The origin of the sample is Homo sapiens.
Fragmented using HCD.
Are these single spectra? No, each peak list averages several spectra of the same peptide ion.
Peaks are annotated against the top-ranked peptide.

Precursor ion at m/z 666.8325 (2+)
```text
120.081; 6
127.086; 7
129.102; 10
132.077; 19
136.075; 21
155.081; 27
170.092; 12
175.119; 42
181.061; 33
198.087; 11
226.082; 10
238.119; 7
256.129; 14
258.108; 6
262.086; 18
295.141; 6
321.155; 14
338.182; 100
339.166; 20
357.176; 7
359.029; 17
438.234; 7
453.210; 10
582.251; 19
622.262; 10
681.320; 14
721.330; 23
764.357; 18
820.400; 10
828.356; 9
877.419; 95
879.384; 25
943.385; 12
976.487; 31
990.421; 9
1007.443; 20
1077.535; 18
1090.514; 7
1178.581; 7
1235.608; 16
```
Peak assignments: y1 +R 175.119, y5 622.262, y6 +V 721.330, y7 +V 820.400, y8 +G 877.419, y9 +V 976.487, y10 +T 1077.535, y11 +T 1178.581, y12 +G 1235.608, b2 +PG 155.081, b3 +T 256.129, b4 +T 357.176, b3-H2O 238.119, b4-H2O 339.166, b5-H2O 438.234, a2 127.086
Candidate sequences:
* PGTTVGVVC(cam)ATDR, 99%
PTMs: carbamidomethylation on C9 | Elemental formula: C54H93N17O20S | Matched intensity: 44% | Bonds covered: 9 of 12 | Protein: Desmocollin-3 (DSC3, Q14574) | Residues: 258-270 | Taxon: Homo sapiens